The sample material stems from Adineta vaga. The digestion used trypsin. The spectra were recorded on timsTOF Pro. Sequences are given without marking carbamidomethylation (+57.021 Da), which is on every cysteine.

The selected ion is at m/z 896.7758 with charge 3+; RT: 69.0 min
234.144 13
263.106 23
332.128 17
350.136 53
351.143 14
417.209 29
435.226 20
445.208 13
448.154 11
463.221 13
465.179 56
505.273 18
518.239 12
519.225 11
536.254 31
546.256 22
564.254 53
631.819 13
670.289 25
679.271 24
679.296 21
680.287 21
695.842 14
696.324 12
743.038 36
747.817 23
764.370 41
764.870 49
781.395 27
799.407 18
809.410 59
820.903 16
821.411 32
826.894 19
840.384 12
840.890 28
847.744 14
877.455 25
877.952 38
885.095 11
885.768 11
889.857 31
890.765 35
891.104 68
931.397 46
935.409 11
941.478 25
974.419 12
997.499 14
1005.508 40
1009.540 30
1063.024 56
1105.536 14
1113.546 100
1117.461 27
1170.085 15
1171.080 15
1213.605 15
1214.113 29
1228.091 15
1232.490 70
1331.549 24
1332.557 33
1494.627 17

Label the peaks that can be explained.
y2 234.144; y7 799.407; y9 1009.540; y9 2+ 505.273; y12 2+ 695.842; y13 2+ 764.370; y14 2+ 820.903; y15 2+ 877.455; y16 2+ 941.478; y17 2+ 1005.508; y18 2+ 1063.024; y19 2+ 1113.546; y20 2+ 1170.085; y21 2+ 1213.605; y21 3+ 809.410; y22 3+ 847.744; b2 263.106; b3 350.136; b4 463.221; b6 679.296; b8 935.409; b14 2+ 840.384; b21 2+ 1228.091; y7-H2O 781.395; b3-H2O 332.128; b4-H2O 445.208; b5-H2O 546.256; a4 435.226; p-H2O 3+ 890.765; p-NH3 3+ 891.104; y13 2+ M+1 764.870; y15 2+ M+1 877.952; y21 2+ M+1 1214.113

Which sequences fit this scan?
{"FDSLTDQQIIHEDHPIMSFTVSK": "99%"}